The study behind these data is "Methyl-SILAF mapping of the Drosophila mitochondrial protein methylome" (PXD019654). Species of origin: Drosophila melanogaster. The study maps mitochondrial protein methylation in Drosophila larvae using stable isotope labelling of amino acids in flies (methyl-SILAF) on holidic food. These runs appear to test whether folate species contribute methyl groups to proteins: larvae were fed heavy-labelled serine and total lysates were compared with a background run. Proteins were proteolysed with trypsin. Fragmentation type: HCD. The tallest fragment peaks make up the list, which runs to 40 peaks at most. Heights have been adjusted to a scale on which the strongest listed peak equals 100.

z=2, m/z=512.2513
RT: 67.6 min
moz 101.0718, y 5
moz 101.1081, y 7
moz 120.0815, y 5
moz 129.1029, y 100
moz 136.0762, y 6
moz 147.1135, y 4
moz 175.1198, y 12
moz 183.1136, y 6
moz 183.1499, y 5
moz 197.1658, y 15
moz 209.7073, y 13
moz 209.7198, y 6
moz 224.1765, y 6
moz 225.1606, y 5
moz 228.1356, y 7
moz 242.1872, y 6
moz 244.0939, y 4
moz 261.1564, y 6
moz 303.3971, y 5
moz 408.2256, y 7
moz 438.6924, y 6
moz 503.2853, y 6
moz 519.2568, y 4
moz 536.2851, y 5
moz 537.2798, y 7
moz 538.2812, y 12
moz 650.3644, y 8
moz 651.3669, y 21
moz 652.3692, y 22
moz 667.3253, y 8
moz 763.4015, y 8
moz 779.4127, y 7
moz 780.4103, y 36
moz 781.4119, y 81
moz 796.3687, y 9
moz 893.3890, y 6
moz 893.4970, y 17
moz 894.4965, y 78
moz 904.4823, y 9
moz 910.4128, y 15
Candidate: INEMQFNK (prob. 0.90)
Theoretical neutral mass: 1022.4855 Da | Precursor mass error: +2.5 ppm | Bonds covered: 7 of 7 | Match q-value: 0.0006 | Termini: one end was not made by the enzyme | Order not shown by the fragments: none
Assignments:
imm. Q 101.0718
imm. K 101.1081
imm. F 120.0815
y1-H2O 129.1029
y1 147.1135
b2 228.1356
y2 261.1564
y3 408.2256
y4-NH3 519.2568
y4 536.2851
y5 667.3253
y6 796.3687
y7-NH3 893.3890
y7 910.4128